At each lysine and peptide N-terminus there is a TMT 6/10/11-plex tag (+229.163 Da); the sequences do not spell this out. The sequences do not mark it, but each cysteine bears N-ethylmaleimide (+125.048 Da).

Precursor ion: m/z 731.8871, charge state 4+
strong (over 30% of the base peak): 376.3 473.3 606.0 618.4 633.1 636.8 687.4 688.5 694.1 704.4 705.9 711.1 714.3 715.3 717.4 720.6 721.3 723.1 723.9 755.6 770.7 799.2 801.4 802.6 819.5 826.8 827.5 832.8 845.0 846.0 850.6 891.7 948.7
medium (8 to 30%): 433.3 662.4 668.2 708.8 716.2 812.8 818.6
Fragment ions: {"770.7": "y11^2", "801.4": "b5 or b11^2", "688.5": "b4", "826.8": "y12^2", "948.7": "y14^2", "891.7": "y13^2", "705.9": "y10^2", "708.8": "y15^3", "668.2": "y5", "662.4": "y9^2", "818.6": "y18^3 or y12-NH3^2", "812.8": "y18-H2O^3 or y18-NH3^3"}
ID: EITDLCNELESLKNAVEHQR
Match probability: 99%
Close rivals: none
Elemental formula: C119[13C]8H208N32[15N]2O42S | Precursor mass error: +2.7 ppm | Intensity explained: 29% | Source protein: Kinectin (Ktn1, Q61595) | Residues: 983-1002 | Taxon: Mus musculus

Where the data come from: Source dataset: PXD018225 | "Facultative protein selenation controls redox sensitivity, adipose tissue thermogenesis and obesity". Biological source: Mus musculus. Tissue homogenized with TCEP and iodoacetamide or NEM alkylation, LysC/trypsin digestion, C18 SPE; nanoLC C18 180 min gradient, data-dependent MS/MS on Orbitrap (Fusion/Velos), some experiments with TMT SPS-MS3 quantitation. Digestion enzyme: trypsin. The instrument was LTQ Orbitrap Velos, and the fragmentation method was CID. Fragment masses are of low resolution, good to about 0.5 m/z.